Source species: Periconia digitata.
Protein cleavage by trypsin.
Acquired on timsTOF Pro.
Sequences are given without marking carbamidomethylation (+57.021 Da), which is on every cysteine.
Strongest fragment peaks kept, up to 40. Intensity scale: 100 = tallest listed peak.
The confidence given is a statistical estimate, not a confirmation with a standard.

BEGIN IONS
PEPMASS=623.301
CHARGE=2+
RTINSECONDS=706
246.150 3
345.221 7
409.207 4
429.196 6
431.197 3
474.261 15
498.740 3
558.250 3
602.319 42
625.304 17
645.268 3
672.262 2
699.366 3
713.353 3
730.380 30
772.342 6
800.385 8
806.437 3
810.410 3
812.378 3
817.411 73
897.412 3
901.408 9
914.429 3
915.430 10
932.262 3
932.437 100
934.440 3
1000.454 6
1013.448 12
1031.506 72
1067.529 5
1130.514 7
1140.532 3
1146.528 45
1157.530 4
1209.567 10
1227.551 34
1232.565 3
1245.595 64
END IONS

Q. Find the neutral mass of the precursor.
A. Take the m/z, subtract 1.00728, multiply what remains by 2, and you get 1244.587 Da.

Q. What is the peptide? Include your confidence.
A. VDVDSQQEVAR (prob. 99%)

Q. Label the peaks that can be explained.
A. y2 +AR (246.15) | y3 +V (345.22) | y4 +E (474.26) | y5 +Q (602.32) | y6 +Q (730.38) | y7 +S (817.41) | y7²⁺ (409.21) | y8 +D (932.44) | y9 +V (1031.51) | y10 +D (1146.53) | b4 (429.20) | b7 +SQQ (772.34) | b9 +EV (1000.45) | y6-NH3 (713.35) | y7-NH3 (800.39) | y8-H2O (914.43) | precursor (1245.60)